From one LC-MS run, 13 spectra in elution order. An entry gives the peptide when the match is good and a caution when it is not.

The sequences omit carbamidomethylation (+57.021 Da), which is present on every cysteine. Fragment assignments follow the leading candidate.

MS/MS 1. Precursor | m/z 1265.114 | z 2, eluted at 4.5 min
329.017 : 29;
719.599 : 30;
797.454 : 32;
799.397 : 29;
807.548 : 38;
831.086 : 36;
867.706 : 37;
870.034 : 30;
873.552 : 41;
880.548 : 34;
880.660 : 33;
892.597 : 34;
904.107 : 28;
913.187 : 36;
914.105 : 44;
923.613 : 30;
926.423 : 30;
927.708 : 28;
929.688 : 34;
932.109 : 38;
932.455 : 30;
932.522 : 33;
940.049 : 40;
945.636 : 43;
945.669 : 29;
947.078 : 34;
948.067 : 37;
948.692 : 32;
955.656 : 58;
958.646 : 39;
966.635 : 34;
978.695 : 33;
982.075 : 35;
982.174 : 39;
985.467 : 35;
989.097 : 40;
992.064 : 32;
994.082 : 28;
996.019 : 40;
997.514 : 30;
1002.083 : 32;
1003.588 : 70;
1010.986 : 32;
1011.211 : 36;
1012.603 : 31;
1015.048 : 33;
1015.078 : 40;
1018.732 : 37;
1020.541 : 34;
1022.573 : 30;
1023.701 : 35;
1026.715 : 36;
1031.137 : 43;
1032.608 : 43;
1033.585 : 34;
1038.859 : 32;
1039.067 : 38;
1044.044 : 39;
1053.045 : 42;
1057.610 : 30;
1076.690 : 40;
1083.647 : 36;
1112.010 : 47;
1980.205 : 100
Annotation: no assignments
Suggested sequence: unidentified

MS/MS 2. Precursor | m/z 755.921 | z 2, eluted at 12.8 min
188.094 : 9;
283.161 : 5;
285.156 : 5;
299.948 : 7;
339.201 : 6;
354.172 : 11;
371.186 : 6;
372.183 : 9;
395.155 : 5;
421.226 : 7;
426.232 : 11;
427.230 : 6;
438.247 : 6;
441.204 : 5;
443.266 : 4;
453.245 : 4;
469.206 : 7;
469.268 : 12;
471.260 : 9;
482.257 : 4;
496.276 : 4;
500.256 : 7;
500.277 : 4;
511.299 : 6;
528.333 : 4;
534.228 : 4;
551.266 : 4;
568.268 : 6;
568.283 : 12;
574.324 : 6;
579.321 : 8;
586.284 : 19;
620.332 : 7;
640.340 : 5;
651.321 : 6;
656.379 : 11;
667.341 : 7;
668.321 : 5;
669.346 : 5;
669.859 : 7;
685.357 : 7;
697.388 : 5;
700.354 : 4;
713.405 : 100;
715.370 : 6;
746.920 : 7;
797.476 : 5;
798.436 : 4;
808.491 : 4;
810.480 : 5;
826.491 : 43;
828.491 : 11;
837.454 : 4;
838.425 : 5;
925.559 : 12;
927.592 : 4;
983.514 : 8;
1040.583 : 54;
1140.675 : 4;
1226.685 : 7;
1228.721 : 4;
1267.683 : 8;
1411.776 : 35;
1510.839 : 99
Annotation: no assignments
Suggested sequence: unassigned

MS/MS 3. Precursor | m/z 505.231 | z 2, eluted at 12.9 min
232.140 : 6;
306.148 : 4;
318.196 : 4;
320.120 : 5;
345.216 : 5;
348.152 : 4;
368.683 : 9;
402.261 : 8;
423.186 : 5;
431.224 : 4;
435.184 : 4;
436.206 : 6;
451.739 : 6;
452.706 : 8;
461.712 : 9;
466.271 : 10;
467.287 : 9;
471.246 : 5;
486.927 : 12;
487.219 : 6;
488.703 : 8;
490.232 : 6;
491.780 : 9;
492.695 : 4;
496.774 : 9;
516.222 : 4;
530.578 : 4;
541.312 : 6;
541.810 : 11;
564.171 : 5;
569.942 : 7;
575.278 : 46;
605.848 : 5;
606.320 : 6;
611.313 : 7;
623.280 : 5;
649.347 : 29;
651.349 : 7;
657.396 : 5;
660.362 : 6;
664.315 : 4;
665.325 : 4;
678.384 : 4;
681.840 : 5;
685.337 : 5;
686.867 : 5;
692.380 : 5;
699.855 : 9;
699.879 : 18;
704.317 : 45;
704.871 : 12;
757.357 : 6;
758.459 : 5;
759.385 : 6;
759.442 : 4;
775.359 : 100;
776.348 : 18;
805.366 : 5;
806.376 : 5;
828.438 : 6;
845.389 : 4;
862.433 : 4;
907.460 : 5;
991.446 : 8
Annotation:
775.36	y7
575.28	y5
704.32	y6
461.71	y8^2+
452.71	y8-18^2+
757.36	y7-18
232.14	y2
306.15	b3
348.15	int. FAE
435.18	b4
Suggested sequence: SFAEDDIGR, fair, 75%

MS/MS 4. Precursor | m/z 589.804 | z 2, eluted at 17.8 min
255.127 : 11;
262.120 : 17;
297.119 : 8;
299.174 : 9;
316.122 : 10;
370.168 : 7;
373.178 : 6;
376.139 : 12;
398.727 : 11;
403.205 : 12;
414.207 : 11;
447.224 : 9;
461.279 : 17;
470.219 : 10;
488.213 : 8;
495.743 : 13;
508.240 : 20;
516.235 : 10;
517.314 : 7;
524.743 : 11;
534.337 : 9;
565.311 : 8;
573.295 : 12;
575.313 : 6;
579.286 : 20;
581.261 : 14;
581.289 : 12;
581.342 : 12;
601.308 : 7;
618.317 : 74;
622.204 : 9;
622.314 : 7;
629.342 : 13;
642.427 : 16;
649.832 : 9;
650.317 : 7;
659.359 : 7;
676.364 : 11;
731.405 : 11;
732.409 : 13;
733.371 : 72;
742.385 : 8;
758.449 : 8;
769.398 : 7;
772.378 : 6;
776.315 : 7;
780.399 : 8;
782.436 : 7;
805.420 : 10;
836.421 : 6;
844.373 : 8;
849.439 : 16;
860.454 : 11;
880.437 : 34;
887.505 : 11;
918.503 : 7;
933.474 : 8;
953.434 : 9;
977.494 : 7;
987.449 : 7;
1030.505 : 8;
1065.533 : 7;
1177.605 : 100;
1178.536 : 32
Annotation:
733.37	y7
880.44	y8
495.74	y9-18^2+
581.29	precursor-17^2+
524.74	y10-17^2+
676.36	y6
299.17	b3
1065.53	y10
575.31	y5
Suggested sequence: LGQFGTDEAIK, fair, 80%

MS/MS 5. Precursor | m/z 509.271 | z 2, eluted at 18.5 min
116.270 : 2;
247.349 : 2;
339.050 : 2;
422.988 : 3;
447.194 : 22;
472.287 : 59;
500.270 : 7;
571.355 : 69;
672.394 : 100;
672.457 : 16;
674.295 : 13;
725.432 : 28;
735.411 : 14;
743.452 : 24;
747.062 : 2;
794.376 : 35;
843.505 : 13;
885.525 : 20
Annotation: no assignments
Suggested sequence: not identified

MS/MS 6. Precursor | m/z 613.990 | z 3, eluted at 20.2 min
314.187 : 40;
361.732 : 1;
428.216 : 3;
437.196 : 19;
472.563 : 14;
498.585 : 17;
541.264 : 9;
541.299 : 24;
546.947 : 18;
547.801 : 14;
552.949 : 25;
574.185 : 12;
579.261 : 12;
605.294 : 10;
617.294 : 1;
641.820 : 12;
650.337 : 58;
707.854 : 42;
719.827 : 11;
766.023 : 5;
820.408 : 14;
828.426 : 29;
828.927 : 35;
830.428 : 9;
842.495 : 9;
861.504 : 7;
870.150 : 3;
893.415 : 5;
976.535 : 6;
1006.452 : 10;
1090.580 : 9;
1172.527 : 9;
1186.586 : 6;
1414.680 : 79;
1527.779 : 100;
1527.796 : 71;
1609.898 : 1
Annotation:
1527.78	y13
1414.68	y12
650.34	y11^2+
707.85	y12^2+
828.93	y14^2+ isotope
828.43	y14^2+
541.30	b5
641.82	y11-17^2+
Suggested sequence: ALQLDPNNDSIKENIR, fair, 80%

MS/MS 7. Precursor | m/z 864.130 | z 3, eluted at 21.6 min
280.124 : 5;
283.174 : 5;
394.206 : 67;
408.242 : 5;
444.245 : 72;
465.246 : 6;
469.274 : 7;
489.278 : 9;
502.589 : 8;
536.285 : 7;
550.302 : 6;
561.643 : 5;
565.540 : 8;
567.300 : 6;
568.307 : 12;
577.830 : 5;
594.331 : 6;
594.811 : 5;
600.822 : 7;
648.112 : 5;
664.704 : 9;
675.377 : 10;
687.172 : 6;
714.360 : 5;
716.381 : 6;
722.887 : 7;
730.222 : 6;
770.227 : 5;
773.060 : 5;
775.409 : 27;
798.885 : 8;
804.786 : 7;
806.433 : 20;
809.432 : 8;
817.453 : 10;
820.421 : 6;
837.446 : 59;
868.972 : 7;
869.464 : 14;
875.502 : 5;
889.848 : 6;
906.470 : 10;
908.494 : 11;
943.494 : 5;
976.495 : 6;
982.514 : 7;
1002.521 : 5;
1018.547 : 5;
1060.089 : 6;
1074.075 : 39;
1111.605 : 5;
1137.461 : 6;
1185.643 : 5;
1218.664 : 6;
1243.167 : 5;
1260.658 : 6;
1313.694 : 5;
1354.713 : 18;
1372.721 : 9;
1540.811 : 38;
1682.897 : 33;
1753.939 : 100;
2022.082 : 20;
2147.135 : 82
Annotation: no assignments
Suggested sequence: no peptide assigned

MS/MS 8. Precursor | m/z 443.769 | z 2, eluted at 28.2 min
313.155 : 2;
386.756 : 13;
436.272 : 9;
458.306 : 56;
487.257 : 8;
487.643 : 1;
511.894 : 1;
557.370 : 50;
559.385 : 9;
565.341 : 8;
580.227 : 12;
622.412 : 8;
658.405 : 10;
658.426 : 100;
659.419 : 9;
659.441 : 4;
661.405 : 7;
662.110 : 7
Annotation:
658.43	y6
458.31	y4
557.37	y5
Suggested sequence: DITVGLIR, fair, 80%

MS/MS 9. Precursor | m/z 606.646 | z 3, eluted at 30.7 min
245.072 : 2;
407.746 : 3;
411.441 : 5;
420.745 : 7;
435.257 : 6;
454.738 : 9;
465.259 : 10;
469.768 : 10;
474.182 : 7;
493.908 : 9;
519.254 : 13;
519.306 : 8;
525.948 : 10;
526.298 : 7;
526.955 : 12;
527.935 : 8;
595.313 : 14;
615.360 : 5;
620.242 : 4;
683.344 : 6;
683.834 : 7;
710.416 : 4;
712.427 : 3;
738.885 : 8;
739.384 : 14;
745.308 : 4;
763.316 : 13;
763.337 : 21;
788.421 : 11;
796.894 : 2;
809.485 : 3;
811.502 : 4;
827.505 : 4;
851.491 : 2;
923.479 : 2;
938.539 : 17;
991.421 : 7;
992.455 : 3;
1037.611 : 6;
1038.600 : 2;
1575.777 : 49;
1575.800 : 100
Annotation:
1575.80	y13
938.54	b8-18
519.25	y4
763.32	y6
469.77	b8-18^2+
519.31	b9-18^2+
474.18	int. EEQS
991.42	y8
435.26	b4-18
683.34	y11^2+
1037.61	b9-18
827.51	b7
710.42	b6-18
745.31	y6-18
809.49	b7-18
1038.60	b9-17
Suggested sequence: ELPLKFVEVDEEQSR, good, 90%
Calculated monoisotopic mass: 1816.9207 Da

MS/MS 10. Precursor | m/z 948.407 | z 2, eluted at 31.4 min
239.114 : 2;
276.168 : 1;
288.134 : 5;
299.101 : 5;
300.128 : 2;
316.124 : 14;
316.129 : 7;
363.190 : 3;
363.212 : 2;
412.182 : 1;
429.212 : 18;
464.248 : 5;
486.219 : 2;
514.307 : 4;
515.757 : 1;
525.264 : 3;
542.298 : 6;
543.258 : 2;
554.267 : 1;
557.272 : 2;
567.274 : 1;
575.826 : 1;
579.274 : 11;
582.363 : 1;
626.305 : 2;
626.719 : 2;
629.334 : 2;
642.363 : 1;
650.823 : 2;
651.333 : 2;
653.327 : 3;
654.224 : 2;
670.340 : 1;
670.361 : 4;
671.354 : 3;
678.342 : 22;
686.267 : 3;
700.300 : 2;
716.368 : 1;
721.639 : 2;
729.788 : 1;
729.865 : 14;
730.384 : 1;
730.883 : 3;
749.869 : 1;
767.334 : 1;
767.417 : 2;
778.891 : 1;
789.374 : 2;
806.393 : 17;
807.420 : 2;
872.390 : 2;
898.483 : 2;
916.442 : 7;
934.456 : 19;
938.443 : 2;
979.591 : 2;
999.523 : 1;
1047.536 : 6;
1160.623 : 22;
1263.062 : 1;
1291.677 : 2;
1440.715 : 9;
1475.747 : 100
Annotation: no assignments
Suggested sequence: no confident match

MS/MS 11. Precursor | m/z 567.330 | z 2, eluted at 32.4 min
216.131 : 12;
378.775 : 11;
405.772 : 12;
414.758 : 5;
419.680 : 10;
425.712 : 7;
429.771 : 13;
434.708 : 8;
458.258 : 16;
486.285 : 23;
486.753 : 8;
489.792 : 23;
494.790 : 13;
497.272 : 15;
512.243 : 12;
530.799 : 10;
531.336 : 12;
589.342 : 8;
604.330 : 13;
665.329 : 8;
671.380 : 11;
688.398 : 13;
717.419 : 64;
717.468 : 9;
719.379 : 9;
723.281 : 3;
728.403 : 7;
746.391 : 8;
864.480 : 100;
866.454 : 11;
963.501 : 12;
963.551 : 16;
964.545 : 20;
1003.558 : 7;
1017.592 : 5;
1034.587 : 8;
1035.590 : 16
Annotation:
864.48	y7
717.42	y6
963.55	y8
604.33	y5
1034.59	y9
728.40	b7-17
Suggested sequence: VAVFLTNLEK, firm, 98%
Calculated monoisotopic mass: 1132.6492 Da

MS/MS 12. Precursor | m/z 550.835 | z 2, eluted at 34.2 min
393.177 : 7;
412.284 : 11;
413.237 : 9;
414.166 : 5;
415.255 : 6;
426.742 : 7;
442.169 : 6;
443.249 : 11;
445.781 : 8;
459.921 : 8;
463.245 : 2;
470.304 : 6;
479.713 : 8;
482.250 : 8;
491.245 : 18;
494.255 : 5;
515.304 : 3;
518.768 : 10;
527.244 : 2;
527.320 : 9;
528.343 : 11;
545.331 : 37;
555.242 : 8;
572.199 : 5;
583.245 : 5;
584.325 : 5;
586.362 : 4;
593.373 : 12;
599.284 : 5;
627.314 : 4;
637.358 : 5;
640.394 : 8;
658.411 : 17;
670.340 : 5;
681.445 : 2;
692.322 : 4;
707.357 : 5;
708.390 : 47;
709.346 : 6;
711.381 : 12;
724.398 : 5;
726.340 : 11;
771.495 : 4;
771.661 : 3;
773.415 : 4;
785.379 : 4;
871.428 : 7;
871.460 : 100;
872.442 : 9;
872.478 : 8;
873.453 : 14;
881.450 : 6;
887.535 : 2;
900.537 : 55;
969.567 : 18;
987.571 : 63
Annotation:
987.57	y9
900.54	y8
545.33	y5
969.57	y9-18
658.41	y6
443.25	b4
527.32	y5-18
413.24	int. ELLG
415.26	a4
771.50	y7
Suggested sequence: LSELLGLEVK, good, 85%
Calculated monoisotopic mass: 1099.6489 Da | From protein: Phosphoglycerate kinase (LOC104227335, A0A1U7WUE6)

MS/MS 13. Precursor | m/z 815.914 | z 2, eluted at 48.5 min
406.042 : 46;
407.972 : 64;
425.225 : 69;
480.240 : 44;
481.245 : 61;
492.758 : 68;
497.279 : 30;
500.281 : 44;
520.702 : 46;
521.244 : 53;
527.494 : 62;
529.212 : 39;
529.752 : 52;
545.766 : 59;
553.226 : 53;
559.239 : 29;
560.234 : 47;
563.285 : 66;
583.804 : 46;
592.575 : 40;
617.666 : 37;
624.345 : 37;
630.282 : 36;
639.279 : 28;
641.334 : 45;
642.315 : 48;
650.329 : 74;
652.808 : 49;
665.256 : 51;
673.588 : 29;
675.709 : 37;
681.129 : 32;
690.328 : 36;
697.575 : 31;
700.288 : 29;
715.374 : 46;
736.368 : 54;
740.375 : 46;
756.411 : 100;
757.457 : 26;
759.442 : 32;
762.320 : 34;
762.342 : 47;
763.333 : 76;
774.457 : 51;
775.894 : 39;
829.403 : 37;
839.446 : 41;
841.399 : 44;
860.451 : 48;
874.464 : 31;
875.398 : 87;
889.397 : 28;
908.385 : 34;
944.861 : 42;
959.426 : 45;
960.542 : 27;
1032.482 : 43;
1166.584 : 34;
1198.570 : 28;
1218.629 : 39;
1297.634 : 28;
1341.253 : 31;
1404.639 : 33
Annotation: no assignments
Suggested sequence: no reliable match

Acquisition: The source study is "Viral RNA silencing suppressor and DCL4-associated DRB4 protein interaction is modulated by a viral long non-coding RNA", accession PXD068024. The sample under study is from Nicotiana benthamiana. Agroinfiltrated leaves; biotin 200 µM for 6 h; RIPA lysis, desalting, streptavidin bead enrichment, on-bead trypsin digestion; nanoElute 2 with timsTOF Pro 2, DDA. Anti-Flag immunoprecipitation runs on Q Exactive Plus. Sample details: material: leaf; treatment: TurboID-EYFP-p14 (bait); extract: streptavidin enrichment of biotinylated proteins; dose: 200 µM biotin; time: 40 h post-infiltration plus 6 h biotin; method: timsTOF Pro 2, DDA. The peptides come from proteins digested with trypsin.